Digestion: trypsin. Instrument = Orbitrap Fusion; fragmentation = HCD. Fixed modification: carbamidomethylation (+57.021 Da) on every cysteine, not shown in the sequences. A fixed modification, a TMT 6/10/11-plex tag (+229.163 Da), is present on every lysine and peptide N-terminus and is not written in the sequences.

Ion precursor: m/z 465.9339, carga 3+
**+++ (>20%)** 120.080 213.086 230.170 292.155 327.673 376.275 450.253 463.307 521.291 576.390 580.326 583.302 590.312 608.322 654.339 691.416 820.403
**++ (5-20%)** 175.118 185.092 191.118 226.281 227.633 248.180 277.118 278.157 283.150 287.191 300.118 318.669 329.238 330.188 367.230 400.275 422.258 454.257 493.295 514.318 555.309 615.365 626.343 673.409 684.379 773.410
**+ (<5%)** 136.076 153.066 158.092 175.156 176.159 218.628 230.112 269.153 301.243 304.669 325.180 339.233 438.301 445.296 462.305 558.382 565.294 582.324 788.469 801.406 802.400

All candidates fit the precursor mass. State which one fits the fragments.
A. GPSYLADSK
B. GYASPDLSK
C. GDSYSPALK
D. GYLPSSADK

It is B, GYASPDLSK.

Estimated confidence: 0.99
Identified fragments: 463.31 (y2+), 521.29 (b3+), 608.32 (b4+), 376.28 (y1+), 230.17 (tag ion), 213.09 (internal-PD), 820.40 (b6+), 450.25 (b2+), 576.39 (y3+), 691.42 (y4+), 580.33 (a4+), 590.31 (b4-H2O+), 493.30 (a3+), 185.09 (internal-SP), 422.26 (a2+), 287.19 (b1+), 673.41 (y4-H2O+), 300.12 (internal-SPD), 555.31 (y8++), 788.47 (y5+), 445.30 (y2-H2O+), 558.38 (y3-H2O+), 136.08 (immonium Y)